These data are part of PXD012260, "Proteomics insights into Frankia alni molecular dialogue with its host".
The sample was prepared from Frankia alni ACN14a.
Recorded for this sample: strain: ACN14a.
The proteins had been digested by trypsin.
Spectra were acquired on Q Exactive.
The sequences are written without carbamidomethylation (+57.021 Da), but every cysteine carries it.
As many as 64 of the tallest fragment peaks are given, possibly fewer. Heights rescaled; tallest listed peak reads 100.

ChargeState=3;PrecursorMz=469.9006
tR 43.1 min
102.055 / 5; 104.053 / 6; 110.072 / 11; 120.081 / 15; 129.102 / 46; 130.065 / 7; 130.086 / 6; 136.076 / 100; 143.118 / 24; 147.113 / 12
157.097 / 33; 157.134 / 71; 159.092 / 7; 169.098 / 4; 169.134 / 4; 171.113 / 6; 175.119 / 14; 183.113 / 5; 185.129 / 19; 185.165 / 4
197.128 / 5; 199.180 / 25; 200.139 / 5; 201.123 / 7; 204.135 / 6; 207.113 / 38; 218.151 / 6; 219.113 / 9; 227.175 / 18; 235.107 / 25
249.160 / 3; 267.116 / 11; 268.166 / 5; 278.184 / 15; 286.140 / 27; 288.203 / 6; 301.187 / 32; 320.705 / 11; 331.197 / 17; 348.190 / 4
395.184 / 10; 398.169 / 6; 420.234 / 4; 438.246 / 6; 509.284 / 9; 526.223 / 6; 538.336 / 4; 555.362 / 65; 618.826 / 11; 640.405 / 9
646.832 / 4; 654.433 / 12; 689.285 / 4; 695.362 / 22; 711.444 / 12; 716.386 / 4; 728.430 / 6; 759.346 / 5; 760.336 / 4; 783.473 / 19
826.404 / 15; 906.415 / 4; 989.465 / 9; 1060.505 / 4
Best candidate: ALYAYMWAHPGK
Chance of being right: 99%
Lower-ranked matches: none found
Elemental formula: C68H94N16O15S
Calculated monoisotopic mass: 1406.6805 Da
Mass error: -0.4 ppm
Matched intensity: 45%
Cleavages seen: 10 of 11
Protein: 1,4-alpha-glucan branching enzyme GlgB (glgB, Q0RDE2)
Protein positions: 633-644
Order taken from the database: A1-L2
Fragment annotation:
* 147.113 = y1
* 204.135 = y2
* 301.187 = y3
* 438.246 = y4
* 509.284 = y5
* 695.362 = y6
* 826.404 = y7
* 989.465 = y8
* 1060.505 = y9
* 185.129 = b2
* 348.190 = b3
* 129.102 = y1-H2O
* 130.086 = y1-NH3
* 420.234 = y4-H2O
* 157.134 = a2
* 395.184 = int WAH
* 398.169 = int YAY
* 526.223 = int MWAH
* 104.053 = imm. M
* 110.072 = imm. H
* 136.076 = imm. Y
* 159.092 = imm. W
Apparently also in the isolation window: GVEVPAVLR, charge 2, m/z 470.28; its peaks: b2 157.097, y1 175.119, b3 286.140, y2 288.203, y5 555.362, y6 654.433, y7 783.473